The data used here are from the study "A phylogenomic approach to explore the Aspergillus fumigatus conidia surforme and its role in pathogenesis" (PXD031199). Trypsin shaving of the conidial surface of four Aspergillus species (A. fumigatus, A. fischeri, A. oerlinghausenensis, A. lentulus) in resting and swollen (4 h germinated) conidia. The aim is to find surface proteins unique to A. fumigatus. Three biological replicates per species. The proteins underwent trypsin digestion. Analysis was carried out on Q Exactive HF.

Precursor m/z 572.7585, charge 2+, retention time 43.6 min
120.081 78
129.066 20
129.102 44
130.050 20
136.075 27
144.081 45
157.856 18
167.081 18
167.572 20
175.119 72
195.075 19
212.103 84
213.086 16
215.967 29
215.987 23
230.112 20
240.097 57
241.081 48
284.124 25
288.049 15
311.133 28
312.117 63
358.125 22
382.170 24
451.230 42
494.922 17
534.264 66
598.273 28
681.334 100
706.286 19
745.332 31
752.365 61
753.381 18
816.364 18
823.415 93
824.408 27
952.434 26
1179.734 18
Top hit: QEAAFM(+15.99)FER, high
Formula: C50H73N13O16S; Monoisotopic mass: 1143.5019 Da; Intensity explained: 46%; Bonds covered: 4 of 8; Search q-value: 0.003; Measured neutral mass: 1143.502 Da; Stretches of unproven order: Q1-A3, F5-M6, F7-E8
Assignments: imm. F (120.081), y1 (175.119), a2 (230.112), b2-H2O (240.097), b2-NH3 (241.081), b3-H2O (311.133), b3-NH3 (312.117), b4-H2O (382.170), y3 (451.230), y4-CH4SO (534.264), y5-CH4SO (681.334), y5 (745.332), y6 (816.364)